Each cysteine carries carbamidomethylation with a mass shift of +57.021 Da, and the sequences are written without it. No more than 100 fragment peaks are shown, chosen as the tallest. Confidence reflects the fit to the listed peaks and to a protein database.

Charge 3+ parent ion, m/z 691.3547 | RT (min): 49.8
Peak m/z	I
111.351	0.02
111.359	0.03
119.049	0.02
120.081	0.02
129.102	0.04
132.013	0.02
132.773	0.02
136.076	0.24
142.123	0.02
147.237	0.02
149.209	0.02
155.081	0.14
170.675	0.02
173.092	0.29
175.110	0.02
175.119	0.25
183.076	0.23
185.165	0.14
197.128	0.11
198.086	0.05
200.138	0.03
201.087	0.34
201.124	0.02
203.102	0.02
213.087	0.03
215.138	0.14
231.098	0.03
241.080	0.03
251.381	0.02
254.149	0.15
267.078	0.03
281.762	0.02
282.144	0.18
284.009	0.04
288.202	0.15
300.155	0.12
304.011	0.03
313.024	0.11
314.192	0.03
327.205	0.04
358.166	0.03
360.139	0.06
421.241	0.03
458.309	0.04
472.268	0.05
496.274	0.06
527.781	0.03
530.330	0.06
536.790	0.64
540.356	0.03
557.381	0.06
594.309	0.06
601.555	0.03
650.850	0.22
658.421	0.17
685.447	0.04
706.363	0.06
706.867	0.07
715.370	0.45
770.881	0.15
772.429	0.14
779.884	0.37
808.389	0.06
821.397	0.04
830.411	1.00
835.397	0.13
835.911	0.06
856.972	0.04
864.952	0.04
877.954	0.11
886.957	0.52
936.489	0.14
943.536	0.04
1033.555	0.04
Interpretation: EAVLTEELDEEEQLLRR
Conf.: 0.99
Mass error: -0.5 ppm; Explained intensity: 71%; Bonds covered: 12 of 16; Source protein: Deubiquitinase OTUD6B (OTUD6B, Q8N6M0); Taxon: Homo sapiens; Neutral mass: 2071.042 Da; Residues the ladder does not order: E1-A2, L14-R16
Fragment matches: 173.092 (a2); 175.119 (y1); 183.076 (b2-H2O); 197.128 (internal LT-H2O); 201.087 (b2); 203.102 (internal TE-CO); 213.087 (internal TE-H2O); 215.138 (internal LT); 231.098 (internal TE); 282.144 (b3-H2O); 300.155 (b3); 314.192 (y2-NH3); 360.139 (internal TEE); 472.268 (y7²⁺); 496.274 (b5-H2O); 527.781 (y8-H2O²⁺); 536.790 (y8²⁺); 540.356 (y4-NH3); 557.381 (y4); 594.309 (y9²⁺); 650.850 (y10²⁺); 685.447 (y5); 706.363 (y11-H2O²⁺); 706.867 (y11-NH3²⁺); 715.370 (y11²⁺); 770.881 (y12-H2O²⁺); 779.884 (y12²⁺); 821.397 (y13-H2O²⁺); 830.411 (y13²⁺); 877.954 (y14-H2O²⁺); 886.957 (y14²⁺); 936.489 (y15²⁺); 943.536 (y7)

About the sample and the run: The sample is from Homo sapiens. Peptides were produced with trypsin as the protease. Tandem mass spectra were obtained by HCD.